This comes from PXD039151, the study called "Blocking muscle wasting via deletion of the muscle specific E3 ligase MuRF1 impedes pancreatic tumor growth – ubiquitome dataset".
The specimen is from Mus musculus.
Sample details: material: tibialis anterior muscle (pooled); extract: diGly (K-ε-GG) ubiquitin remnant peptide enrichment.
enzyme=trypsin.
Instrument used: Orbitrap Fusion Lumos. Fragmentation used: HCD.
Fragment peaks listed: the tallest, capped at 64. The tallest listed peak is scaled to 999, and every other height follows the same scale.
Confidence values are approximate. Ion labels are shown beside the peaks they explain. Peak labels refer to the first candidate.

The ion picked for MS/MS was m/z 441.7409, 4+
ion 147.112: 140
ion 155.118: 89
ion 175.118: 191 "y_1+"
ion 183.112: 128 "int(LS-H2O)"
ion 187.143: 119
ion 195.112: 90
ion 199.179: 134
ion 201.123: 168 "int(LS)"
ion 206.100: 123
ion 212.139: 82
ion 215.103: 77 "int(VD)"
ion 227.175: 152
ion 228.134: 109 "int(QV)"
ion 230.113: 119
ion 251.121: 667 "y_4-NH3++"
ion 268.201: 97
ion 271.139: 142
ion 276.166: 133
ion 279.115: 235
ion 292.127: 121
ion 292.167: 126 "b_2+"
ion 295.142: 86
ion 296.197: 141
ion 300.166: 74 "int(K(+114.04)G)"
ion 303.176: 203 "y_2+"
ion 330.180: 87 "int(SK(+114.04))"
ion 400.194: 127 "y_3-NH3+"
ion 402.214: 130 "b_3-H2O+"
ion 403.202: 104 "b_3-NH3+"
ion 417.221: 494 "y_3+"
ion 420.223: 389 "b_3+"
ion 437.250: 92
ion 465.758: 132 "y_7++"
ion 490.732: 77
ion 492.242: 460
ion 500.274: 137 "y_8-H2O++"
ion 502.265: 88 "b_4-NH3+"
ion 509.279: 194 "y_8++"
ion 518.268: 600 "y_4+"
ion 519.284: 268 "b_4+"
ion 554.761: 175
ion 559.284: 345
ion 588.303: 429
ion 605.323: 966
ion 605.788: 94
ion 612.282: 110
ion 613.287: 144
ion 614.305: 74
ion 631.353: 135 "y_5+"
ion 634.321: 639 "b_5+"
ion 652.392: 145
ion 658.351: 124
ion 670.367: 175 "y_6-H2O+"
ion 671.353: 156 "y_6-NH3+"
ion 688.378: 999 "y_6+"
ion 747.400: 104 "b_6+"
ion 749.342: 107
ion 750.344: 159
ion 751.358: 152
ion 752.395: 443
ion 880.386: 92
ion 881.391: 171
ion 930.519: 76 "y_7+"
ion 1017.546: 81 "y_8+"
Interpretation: KYQVDLSK(+114.04)GLTNQR
Probability correct: 99%
Chemical formula: C75H126N24O25 | Share of listed intensity explained: 52% | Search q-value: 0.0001 | From protein: Sodium/potassium-transporting ATPase subunit alpha-2 (Atp1a2, Q6PIE5) | Position in protein: 52-65 | Neutral mass: 1762.934 Da